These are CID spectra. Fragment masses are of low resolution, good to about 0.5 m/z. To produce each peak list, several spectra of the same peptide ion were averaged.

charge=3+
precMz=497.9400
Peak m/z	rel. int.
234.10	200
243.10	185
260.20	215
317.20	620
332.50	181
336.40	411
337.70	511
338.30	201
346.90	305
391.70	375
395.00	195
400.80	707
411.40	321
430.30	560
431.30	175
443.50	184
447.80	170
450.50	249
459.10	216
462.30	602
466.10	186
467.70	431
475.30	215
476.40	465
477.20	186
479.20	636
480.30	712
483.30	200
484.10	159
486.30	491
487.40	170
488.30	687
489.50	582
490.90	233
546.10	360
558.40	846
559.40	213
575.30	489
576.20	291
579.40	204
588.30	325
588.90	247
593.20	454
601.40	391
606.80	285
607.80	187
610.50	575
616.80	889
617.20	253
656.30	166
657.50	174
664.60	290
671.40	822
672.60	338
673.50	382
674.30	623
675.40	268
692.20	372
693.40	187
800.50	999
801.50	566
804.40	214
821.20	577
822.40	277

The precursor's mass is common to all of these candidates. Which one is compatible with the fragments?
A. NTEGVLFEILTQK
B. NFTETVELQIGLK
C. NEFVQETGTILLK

The answer is NFTETVELQIGLK, option B. Totals of matched b and y ions: 2 for A, 12 for B and 2 for C.

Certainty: 99%
Peak annotations:
a2 234.10
y2 260.20
y3 317.20
y6++ 336.40
b6++ 346.90
y7++ 400.80
b7++ 411.40
y4 430.30
y4 isotope 431.30
y8++ 450.50
b8++ 467.70
y5 558.40
y5 isotope 559.40
b10-H2O++ 579.40
b10++ 588.30
b5 593.20
b11++ 616.80
y6 671.40
y6 isotope 672.60
b12++ 673.50
y7 800.50
y7 isotope 801.50